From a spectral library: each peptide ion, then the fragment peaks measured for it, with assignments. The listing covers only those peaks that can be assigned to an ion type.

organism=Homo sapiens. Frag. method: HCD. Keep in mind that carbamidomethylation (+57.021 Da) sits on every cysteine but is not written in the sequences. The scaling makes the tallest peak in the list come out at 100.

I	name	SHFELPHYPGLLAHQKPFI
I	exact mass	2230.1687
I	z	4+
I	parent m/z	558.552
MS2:
  110.072 ... 100 imm(H)
  225.099 ... 89 b2
  614.294 ... 61 b5
  424.707 ... 57 b7^2+
  711.345 ... 39 b6
  235.119 ... 37 internal-PH
  610.862 ... 36 y11^2+
  376.224 ... 31 y3
  120.081 ... 31 imm(F)
  501.210 ... 29 b4
  136.076 ... 24 imm(Y)
  277.119 ... 23 internal-FE
  268.166 ... 21 internal-PGL
  769.438 ... 21 y6
  217.134 ... 19 internal-PF-28
  245.129 ... 19 internal-PF
  639.816 ... 19 b11^2+
  385.221 ... 18 y6^2+
  589.346 ... 17 internal-PGLLAH
  197.104 ... 17 a2
  504.319 ... 17 y4
  372.167 ... 16 b3
  155.082 ... 16 internal-PG
  1220.719 ... 15 y11
  692.395 ... 15 y12^2+
  848.408 ... 15 b7
  394.221 ... 14 internal-HQK
$$$$
How sure: firm